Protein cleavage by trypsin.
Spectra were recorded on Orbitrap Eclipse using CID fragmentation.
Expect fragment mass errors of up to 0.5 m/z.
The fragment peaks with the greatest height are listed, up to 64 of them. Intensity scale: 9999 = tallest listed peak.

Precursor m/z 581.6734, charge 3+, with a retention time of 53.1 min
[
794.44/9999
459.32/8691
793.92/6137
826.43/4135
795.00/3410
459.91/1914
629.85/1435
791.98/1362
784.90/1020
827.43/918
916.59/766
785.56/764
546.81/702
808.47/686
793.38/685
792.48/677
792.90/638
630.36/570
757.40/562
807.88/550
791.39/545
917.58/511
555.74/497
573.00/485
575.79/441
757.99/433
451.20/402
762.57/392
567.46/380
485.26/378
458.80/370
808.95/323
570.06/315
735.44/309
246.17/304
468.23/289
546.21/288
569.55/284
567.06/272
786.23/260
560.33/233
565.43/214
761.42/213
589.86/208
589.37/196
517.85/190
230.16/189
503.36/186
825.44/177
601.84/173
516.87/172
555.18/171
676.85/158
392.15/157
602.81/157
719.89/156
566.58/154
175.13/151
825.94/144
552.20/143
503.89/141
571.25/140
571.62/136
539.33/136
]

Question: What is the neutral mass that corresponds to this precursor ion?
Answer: M = (m/z − 1.00728) × 3 = 1741.998 Da.

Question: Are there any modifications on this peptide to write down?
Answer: Affirmative: a TMTpro tag on the N-terminus and a TMTpro tag on K6.

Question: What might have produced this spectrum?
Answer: [TMTpro]-SFATDK[TMTpro]PNVR, secure

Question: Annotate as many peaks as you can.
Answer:
485.26  y(4)
459.32  y(5)(2+)
567.46  y(7)(2+)
826.43  b(5)
629.85  b(6)(2+)
735.44  b(8)(2+)
784.90  b(9)(2+)
468.23  y(4)-NH3
827.43  b(5) iso1

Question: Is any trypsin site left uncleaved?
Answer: None were missed.

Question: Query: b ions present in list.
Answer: b5, b6, b8 and b9.

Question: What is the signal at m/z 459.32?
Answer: What appears at m/z 459.32 is y(5)(2+), namely the last 5 residues (KPNVR), charge 2+.

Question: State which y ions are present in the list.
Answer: y4, y5 and y7.